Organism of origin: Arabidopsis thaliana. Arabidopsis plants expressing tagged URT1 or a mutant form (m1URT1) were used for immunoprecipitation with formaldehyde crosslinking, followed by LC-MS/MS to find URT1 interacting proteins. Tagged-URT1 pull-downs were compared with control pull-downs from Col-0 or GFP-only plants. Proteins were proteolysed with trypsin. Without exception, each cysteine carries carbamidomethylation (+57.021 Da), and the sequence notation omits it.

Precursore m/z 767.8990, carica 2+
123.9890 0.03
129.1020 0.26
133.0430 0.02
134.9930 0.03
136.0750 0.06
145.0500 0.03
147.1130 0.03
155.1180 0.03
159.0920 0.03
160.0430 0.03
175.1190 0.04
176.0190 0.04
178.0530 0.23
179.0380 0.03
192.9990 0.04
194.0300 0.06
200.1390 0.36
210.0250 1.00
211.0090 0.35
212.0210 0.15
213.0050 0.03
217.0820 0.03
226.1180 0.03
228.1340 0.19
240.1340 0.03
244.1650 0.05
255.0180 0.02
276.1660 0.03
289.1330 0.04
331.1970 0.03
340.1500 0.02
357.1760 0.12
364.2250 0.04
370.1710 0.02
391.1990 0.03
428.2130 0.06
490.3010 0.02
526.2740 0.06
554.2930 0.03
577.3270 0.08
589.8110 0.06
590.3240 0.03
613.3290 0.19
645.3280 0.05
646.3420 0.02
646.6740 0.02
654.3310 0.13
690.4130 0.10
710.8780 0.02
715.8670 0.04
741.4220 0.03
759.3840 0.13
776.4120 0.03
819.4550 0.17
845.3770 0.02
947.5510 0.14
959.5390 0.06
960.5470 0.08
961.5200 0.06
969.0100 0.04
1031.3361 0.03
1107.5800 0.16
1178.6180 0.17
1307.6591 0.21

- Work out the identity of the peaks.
  133.0430	C(cam) immonium
175.1190	y(1)
200.1390	a(2)
228.1340	b(2)
276.1660	y(2)
340.1500	b(3)-NH3
357.1760	b(3)
428.2130	b(4)
490.3010	y(4)
554.2930	y(9)²⁺
577.3270	y(5)
589.8110	y(10)²⁺
645.3280	y(11)-H2O²⁺
654.3310	y(11)²⁺
690.4130	y(6)
710.8780	y(12)²⁺
759.3840	parent-NH3²⁺
819.4550	y(7)
845.3770	b(7)
947.5510	y(8)
1107.5800	y(9)
1178.6180	y(10)
1307.6591	y(11)

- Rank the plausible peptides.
  NIEACKELSTITR
Estimated confidence: high

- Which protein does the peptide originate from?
  T-complex protein 1 subunit theta (CCT8, Q94K05), residues 32 to 44.

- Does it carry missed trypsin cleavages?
  Missed after K6; count 1.

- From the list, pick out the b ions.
  b2, b3, b4 and b7.